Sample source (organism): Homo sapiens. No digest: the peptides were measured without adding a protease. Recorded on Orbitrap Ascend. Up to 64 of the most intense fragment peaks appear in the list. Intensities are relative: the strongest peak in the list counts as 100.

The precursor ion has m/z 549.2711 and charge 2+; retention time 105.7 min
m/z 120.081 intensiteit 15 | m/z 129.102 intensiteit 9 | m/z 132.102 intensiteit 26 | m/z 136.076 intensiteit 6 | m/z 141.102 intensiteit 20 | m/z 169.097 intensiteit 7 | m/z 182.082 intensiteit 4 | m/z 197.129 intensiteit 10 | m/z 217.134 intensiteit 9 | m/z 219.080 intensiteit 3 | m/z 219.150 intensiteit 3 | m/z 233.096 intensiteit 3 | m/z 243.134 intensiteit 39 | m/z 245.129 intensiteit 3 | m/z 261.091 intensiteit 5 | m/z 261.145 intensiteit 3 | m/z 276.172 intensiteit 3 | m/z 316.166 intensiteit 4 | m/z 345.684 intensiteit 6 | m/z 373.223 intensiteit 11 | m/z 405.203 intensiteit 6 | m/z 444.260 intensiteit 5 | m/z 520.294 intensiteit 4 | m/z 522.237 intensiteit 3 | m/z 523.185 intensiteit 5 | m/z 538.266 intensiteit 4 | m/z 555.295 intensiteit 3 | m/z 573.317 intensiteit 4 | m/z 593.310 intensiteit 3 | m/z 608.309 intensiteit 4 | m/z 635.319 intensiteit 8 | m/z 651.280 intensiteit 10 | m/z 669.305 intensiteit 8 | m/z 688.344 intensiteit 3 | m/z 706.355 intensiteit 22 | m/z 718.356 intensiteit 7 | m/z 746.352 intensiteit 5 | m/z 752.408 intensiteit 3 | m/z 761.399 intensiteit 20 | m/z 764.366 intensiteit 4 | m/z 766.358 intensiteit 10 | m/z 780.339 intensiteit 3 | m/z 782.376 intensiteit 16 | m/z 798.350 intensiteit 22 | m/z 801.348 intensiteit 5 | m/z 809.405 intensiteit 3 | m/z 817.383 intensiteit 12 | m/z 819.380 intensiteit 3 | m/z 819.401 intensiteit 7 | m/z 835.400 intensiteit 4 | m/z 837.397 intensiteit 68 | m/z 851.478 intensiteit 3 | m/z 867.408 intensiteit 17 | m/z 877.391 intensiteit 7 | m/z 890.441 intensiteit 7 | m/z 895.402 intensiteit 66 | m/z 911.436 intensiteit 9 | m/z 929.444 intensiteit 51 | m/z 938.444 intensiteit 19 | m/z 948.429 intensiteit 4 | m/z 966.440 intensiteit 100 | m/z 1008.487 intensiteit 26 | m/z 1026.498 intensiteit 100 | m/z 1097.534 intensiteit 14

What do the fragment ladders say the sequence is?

For the precursor at m/z 549.2711 in charge state 2+, the neutral mass is 1096.528 Da.

For the y series, read from the C-terminus and start from water plus a proton (19.018):
y1 132.102: +113.084 = L/I
y2 261.145: +129.043 = E
y ion 782.376: +521.231 = a stretch that the mass alone does not identify
y ion 929.444: +147.068 = F
y ion 1026.498: +97.054 = P
Difference between MH+ and the last y ion: 71.04 = A

b series (read from the N-terminus; start 1.007, a proton):
b2 169.097: +168.090 = a gap that may be A + P (this step gives no order)
b3 316.166: +147.069 = F
b4 444.260: +128.094 = K
b6 706.355: +262.095 = a gap that may be D + F, or M + M (this step gives no order)
b7 837.397: +131.042 = M
b8 966.440: +129.043 = E
How far from the last b ion to MH+ minus water? 113.08 = L/I

So far the sequence reads APFK<262.095>MEL, with masses in place of the unread parts. L stands for leucine or isoleucine, which have the same mass.

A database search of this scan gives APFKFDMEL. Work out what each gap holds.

FD accounts for the 262.095 gap (calc. 262.095).
Peptide mass: 1096.526 Da (calculated).

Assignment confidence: firm
Peaks accounted for: imm F (120.081), y1 (132.102), a2 (141.102), b2 (169.097), int(PF-CO) (217.134), int(ME-CO) (233.096), y2-H2O (243.134), int(PF) (245.129), int(ME) (261.091), y2 (261.145), int(FK) (276.172), b3 (316.166), int(PFK) (373.223), b4 (444.260), int(PFKF) (520.294), int(KFDM) (522.237), int(FDME) (523.185), int(FKFD) (538.266), b5-H2O (573.317), int(PFKFD) (635.319), b6-H2O (688.344), b6 (706.355), y6-H2O (764.366), int(PFKFDM) (766.358), y6 (782.376), a7 (809.405), b7-H2O (819.380), b7 (837.397), y7-H2O (911.436), y7 (929.444), a8 (938.444), b8-H2O (948.429), b8 (966.440), y8-H2O (1008.487), y8 (1026.498), prec (1097.534)